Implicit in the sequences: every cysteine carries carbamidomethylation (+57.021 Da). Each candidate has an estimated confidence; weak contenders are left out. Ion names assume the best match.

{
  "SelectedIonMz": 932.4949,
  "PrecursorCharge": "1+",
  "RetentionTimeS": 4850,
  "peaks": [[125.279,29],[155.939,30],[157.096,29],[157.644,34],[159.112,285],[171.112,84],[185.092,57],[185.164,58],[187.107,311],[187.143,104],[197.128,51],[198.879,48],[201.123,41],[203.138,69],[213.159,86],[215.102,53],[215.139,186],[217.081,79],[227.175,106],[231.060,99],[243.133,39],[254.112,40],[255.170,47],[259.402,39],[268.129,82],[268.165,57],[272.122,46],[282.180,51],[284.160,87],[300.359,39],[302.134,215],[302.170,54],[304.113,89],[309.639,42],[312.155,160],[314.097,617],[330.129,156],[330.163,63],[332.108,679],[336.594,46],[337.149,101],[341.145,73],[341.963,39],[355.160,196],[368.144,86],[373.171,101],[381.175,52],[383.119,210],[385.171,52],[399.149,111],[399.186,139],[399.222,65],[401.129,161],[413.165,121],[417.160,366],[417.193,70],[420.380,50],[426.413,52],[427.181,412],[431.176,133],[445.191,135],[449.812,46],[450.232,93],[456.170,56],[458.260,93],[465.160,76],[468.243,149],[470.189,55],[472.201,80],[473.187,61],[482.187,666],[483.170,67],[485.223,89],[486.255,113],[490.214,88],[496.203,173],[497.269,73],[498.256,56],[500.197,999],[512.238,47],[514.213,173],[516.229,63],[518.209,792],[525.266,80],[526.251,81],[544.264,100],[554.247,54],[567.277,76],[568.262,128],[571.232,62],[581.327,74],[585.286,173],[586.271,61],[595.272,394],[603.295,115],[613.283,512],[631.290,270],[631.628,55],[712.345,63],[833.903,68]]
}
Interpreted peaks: 159.112 (a(2)), 187.107 (b(2)), 203.138 (y(2)), 302.134 (b(3)), 312.155 (int(DTI-H2O)), 314.097 (int(DDT-H2O)), 330.129 (int(VDD)), 330.163 (int(DTI)), 332.108 (int(DDT)), 399.149 (b(4)-H2O), 417.160 (b(4)), 431.176 (int(VDDT)), 445.191 (int(DDTI)), 490.214 (a(5)), 500.197 (b(5)-H2O), 518.209 (b(5)), 603.295 (a(6)), 613.283 (b(6)-H2O), 631.290 (b(6)), 712.345 (b(7)-H2O)
Rank 1: SVDDTIVAL 99%
PTMs: none; Chemical formula: C40H69N9O16; Monoisotopic mass: 931.4862 Da; Intensity explained: 45%; Bond coverage: 6 of 8; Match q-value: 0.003; From protein: Nuclear pore complex protein Nup98-Nup96 (NUP98, P52948); Organism: Homo sapiens; Measured neutral mass: 931.488 Da; Order not fixed by the main ion series: S1-V2, A8-L9

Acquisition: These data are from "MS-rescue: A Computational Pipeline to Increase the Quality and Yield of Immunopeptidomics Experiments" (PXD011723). Material from Homo sapiens was analysed. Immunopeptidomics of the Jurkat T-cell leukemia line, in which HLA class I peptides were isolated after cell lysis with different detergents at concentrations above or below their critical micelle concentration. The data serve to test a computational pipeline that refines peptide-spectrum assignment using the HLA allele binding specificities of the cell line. Conditions of this sample: strain: Jurkat; material: cells; health: T-cell acute lymphoblastic leukemia; treatment: lysis with sodium deoxycholate; dose: 0.25% (w/v); extract: HLA class I immunoprecipitation (W6/32); fraction: pooled even fractions. Enzyme: none (no digestion step). Spectra from Orbitrap Fusion Lumos.